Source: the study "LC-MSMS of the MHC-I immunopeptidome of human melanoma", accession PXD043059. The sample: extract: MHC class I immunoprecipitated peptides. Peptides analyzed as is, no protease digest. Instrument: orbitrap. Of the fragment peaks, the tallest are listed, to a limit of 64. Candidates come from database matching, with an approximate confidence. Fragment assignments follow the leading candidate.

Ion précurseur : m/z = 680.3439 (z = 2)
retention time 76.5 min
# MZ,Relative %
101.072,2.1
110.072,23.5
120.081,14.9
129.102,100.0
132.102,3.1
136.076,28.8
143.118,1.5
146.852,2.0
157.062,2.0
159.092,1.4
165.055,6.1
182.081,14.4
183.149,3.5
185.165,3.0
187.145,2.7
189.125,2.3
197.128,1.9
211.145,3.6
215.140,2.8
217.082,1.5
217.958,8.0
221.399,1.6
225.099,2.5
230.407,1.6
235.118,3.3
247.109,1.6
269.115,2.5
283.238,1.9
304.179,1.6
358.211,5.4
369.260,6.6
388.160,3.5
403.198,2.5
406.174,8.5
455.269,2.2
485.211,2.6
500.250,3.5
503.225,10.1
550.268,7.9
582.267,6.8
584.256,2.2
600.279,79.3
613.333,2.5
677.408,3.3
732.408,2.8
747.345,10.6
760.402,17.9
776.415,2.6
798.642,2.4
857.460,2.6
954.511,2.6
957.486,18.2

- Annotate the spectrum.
  182.081: y1, 269.115: y2, 406.174: y3, 503.225: y4, 600.279: y5, 747.345: y6, 957.486: y8, 403.198: b3, 500.250: b4, 613.333: b5, 760.402: b6, 857.460: b7, 954.511: b8, 388.160: y3-H2O, 485.211: y4-H2O, 582.267: y5-H2O, 247.109: a2, 732.408: a6, 183.149: PI-CO internal, 211.145: PI internal, 225.099: HS internal, 235.118: PH internal, 358.211: PIF internal, 455.269: PIFP internal, 101.072: Imm-Q, 110.072: Imm-H, 120.081: Imm-F, 136.076: Imm-Y

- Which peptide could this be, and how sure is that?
  (-17.03)-QYKPIFPPHSY 0.99

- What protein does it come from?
  Homeodomain-interacting protein kinase 3 (HIPK3, Q9H422), residues 1182 to 1192.

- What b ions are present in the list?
  b3, b4, b5, b6, b7 and b8.

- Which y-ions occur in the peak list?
  y1, y2, y3, y4, y5, y6 and y8.